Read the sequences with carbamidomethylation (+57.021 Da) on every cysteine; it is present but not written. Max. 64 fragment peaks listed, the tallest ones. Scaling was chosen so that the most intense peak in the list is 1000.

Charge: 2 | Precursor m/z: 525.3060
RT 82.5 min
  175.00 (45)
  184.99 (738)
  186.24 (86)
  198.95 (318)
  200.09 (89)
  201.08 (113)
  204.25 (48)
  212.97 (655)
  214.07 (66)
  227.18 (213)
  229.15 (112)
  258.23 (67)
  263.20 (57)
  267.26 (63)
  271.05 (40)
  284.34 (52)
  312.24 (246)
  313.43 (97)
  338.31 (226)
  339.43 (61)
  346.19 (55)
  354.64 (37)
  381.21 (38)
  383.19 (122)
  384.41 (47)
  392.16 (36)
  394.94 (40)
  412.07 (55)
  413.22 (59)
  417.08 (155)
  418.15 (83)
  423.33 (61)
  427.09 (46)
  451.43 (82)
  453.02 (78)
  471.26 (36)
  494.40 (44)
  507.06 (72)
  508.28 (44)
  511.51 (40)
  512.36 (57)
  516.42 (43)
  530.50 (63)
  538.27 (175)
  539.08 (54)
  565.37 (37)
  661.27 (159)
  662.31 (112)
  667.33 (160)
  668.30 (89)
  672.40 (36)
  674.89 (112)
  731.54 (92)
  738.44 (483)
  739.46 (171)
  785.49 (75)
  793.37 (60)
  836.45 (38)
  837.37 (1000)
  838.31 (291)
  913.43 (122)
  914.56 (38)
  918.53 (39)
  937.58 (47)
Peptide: VLVAESLYR (99%)
Mods: none
Chemical formula: C48H80N12O14
Explained intensity: 57%
Bonds covered: 7 of 8
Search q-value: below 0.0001
Observed mass: 1048.597 Da
Order taken from the database: V1-L2
Assigned peaks:
* 837.37 = y7
* 184.99 = a2
* 212.97 = b2
* 738.44 = y6
* 838.31 = y7 13C
* 312.24 = b3
* 338.31 = y2
* 538.27 = y4
* 739.46 = y6 13C
* 667.33 = y5
* 383.19 = b4
* 668.30 = y5 13C
* 451.43 = y3
* 512.36 = b5
* 539.08 = y4 13C
* 284.34 = a3
* 175.00 = y1
* 494.40 = b5-H2O

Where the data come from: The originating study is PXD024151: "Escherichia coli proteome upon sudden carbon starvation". The sample originates from Escherichia coli. Recorded for this sample: material: cells. The protease used was trypsin. Instrument and fragmentation method: LTQ Orbitrap Elite, CID. Fragment m/z values are accurate only to about 0.5.